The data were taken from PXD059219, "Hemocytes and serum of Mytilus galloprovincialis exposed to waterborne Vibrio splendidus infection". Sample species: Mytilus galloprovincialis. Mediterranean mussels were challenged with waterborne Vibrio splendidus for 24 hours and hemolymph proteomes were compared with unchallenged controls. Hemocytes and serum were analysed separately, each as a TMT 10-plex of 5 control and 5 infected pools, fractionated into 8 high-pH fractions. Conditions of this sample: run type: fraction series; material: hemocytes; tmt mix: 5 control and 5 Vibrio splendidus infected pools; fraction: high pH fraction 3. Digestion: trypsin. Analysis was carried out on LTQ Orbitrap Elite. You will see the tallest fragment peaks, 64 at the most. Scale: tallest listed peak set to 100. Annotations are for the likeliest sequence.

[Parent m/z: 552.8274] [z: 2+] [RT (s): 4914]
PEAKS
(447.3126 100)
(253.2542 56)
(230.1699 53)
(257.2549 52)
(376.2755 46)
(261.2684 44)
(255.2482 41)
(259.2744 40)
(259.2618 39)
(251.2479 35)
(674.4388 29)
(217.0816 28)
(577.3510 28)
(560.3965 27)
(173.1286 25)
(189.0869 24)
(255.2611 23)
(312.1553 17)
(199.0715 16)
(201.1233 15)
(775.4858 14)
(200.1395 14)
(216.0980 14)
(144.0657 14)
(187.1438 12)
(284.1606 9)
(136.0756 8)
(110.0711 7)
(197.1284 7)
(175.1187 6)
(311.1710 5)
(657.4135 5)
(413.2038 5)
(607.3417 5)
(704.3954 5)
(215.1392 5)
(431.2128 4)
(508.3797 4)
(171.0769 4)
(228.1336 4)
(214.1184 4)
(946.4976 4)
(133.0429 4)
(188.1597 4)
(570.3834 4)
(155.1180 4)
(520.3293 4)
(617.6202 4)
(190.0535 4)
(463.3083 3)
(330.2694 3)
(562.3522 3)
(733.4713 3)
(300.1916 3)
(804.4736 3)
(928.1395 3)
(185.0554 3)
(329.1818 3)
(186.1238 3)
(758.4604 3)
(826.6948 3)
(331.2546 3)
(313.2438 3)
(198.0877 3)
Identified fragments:
mz,ion
376.2755,y1
447.3126,y2
560.3965,y3
674.4388,y4
775.4858,y5
217.0816,b2
431.2128,b4
657.4135,y4-NH3
758.4604,y5-NH3
199.0715,b2-H2O
312.1553,b3-H2O
413.2038,b4-H2O
189.0869,a2
311.1710,int. LTN-H2O
329.1818,int. LTN
230.1699,cleaved tag
Best candidate: DTLTNIAK[TMT6plex] - 0.99
PTMs: a TMT 6/10/11-plex tag on K8; Molecular formula: C45[13C]4H86N11[15N]O16; Error: +1.2 ppm; Share of listed intensity explained: 39%; Bond coverage: 6 of 7; Protein match: Oligomycin sensitivity conferral protein (MGAL_10B052237, A0A8B6F8A8); Measured neutral mass: 1103.640 Da